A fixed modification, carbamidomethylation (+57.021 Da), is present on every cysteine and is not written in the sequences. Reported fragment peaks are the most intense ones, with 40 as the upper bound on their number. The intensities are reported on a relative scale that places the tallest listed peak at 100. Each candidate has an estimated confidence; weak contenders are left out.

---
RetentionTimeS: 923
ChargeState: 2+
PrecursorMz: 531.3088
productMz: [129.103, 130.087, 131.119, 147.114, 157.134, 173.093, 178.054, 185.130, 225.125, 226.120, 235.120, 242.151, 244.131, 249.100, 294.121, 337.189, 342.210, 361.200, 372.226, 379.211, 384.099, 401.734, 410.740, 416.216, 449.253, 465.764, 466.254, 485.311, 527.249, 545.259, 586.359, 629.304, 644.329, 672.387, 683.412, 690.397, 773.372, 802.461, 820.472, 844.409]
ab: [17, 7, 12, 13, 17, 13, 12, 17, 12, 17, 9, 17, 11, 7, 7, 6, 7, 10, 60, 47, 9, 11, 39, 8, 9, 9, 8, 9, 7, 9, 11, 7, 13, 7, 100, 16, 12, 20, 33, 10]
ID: IQHPTLPQK
Estimated confidence: very high
Alternative assignments: none in contention
PTMs: none
Calculated mass: 1060.6029 Da
Bonds covered: 6 of 8
Source protein: Hypothetical (Monoheme) protein (KsCSTR_07900, Q1PZE7)
Location: 122-130
Precursor neutral mass: 1060.603 Da
Stretches of unproven order: I1-Q2, P7-Q8
Assigned peaks:
- y1, 147.114
- y3, 372.226
- y4, 485.311
- y5, 586.359
- y6, 683.412
- y6 2+, 342.210
- y7, 820.472
- y7 2+, 410.740
- b2, 242.151
- b3, 379.211
- b6, 690.397
- y1-H2O, 129.103
- y1-NH3, 130.087
- y7-H2O, 802.461
- y7-H2O 2+, 401.734
- y8-H2O 2+, 465.764
- y8-NH3 2+, 466.254
- b2-NH3, 225.125
- b3-H2O, 361.200
- b6-H2O, 672.387
- b6-NH3 2+, 337.189
- b8-H2O 2+, 449.253
- internal PQ, 226.120
- internal HP, 235.120

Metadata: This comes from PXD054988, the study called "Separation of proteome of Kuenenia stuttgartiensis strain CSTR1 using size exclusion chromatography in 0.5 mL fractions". The sample under study is from Candidatus Kuenenia stuttgartensis. Conditions of this sample: run type: fraction series; strain: CSTR1; material: cell extract; extract: size exclusion fraction F3 (0.5 mL); fraction: F3. Protease: trypsin. Instrument used: Orbitrap Fusion. Fragmentation used: HCD.